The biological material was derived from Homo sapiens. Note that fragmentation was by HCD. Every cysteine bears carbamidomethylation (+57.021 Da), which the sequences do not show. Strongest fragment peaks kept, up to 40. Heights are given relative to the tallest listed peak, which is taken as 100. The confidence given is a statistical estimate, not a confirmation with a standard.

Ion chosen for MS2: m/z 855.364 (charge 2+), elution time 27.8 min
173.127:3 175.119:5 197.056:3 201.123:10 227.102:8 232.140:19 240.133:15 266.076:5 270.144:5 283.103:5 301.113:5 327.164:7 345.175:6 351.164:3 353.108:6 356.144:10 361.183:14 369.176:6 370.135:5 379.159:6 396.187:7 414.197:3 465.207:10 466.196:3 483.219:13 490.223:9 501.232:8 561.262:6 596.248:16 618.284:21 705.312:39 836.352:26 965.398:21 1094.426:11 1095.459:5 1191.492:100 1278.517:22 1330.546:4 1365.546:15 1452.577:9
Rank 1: GSLSSSPEEMSGAEEGR
Certainty: 99%
Lower-ranked matches: -
Mods: none; Formula: C66H108N20O31S; Calculated mass: 1708.7210 Da; Intensity explained: 82%; From protein: DDB1- and CUL4-associated factor 8 (DCAF8, Q5TAQ9); Location: 17-33; Species: Homo sapiens; Neutral mass: 1708.713 Da
Matched peaks: SL-CO internal at 173.127, y1 at 175.119, SL internal at 201.123, PE internal at 227.102, y2 at 232.140, b3-H2O at 240.133, b4-H2O at 327.164, b4 at 345.175, PEE internal at 356.144, y3 at 361.183, b5-H2O at 414.197, y4 at 490.223, b6-H2O at 501.232, y5 at 561.262, y11^2 at 596.248, y6 at 618.284, y7 at 705.312, y8 at 836.352, y9 at 965.398, y10 at 1094.426, y11 at 1191.492, y12 at 1278.517, y13 at 1365.546, y14 at 1452.577